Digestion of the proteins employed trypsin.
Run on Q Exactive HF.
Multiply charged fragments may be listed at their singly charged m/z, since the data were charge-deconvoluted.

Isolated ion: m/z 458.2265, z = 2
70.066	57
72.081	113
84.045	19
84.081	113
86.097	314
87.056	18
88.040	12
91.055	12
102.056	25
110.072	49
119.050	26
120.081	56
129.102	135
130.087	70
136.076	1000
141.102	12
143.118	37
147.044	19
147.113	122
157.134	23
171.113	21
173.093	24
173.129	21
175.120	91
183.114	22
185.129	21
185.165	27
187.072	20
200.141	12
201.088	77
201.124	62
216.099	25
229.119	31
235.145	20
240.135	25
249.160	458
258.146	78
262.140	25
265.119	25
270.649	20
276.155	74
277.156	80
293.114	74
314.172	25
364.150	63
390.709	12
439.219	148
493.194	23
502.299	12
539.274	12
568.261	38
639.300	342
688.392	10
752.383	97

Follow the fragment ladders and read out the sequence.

The neutral mass of the precursor (m/z 458.2265, 2+) is 914.438 Da.

y series | from C-terminus | start H2O + H+ (19.018):
y1 147.113: +128.095 = K
y2 276.155: +129.042 = E
y3 439.219: +163.064 = Y
y4 568.261: +129.042 = E
y5 639.300: +71.039 = A
y6 752.383: +113.083 = L/I
Going from the last y ion to the whole peptide (MH+): 163.06 = Y

Record: peptide YLAEYEK, matched; mass 914.439 Da, calculated. The steps do not tell L from I, so the letters chosen there are not shown by the ladders.

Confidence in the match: 99%
Fragment assignments:
147.113 → y1
276.155 → y2
439.219 → y3
568.261 → y4
639.300 → y5
752.383 → y6
277.156 → b2
129.102 → y1-H2O
130.087 → y1-NH3
258.146 → y2-H2O
249.160 → a2
157.134 → LA-CO internal
173.093 → AE-CO internal
185.129 → LA internal
201.088 → AE internal
265.119 → EY-CO internal
293.114 → EY internal
314.172 → LAE internal
364.150 → AEY internal
493.194 → AEYE internal
84.045 → E-H2O immonium
84.081 → K-NH3 immonium
86.097 → L/I immonium
102.056 → E immonium
136.076 → Y immonium